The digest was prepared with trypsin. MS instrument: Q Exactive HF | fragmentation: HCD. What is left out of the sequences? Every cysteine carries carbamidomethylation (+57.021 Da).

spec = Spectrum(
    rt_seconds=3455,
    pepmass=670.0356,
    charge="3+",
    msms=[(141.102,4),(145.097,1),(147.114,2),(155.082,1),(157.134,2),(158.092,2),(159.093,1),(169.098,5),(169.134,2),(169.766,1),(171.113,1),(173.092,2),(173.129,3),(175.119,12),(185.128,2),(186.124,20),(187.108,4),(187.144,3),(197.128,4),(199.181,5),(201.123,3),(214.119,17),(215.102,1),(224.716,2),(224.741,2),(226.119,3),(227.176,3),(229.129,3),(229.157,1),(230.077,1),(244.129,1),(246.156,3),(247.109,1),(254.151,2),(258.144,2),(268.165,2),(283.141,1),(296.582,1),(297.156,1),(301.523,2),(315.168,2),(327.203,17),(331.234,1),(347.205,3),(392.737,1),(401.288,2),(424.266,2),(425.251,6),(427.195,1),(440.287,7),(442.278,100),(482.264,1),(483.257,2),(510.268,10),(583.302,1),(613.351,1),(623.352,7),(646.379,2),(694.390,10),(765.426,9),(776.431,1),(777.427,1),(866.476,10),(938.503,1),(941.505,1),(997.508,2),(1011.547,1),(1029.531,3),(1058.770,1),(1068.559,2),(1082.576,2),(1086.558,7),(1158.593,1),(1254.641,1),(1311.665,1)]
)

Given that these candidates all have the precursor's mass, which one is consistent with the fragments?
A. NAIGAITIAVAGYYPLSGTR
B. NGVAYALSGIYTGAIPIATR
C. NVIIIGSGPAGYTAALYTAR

C, namely NVIIIGSGPAGYTAALYTAR.

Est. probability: 0.99
Fragment assignments: 141.102 = PA-CO internal, 145.097 = TA-CO internal, 155.082 = GP internal, 157.134 = AL-CO internal, 158.092 = y1-NH3, 169.098 = PA internal, 171.113 = IG internal, 173.092 = TA internal, 175.119 = y1, 185.128 = AL internal, 186.124 = a2, 199.181 = II-CO internal, 214.119 = b2, 226.119 = GPA internal, 227.176 = II internal, 229.129 = y2-NH3, 244.129 = TAA internal, 246.156 = y2, 258.144 = IGS internal, 283.141 = GPAG internal, 315.168 = IGSG internal, 327.203 = b3, 347.205 = y3, 440.287 = b4, 510.268 = y4, 623.352 = y5, 694.390 = y6, 765.426 = y7, 866.476 = y8, 1029.531 = y9, 1086.558 = y10, 1254.641 = y12, 1311.665 = y13